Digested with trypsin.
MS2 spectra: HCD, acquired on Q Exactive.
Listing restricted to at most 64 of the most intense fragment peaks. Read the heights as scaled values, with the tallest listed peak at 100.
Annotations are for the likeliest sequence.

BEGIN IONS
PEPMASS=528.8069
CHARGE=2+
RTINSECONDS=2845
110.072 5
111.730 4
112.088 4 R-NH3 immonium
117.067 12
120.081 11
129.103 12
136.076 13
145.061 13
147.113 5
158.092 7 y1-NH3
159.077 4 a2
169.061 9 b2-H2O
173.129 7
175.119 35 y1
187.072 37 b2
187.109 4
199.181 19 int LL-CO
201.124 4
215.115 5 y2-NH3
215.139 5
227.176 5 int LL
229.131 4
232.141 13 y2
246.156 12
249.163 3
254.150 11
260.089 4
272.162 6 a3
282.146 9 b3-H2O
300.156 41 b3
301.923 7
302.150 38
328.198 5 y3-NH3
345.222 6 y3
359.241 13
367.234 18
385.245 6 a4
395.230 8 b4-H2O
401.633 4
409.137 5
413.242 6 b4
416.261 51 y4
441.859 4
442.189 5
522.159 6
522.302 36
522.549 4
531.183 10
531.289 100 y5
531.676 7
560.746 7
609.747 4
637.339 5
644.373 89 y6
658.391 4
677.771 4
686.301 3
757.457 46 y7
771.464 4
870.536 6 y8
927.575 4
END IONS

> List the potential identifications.
EGLLIDAIGR [almost certain]

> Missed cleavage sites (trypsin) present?
None.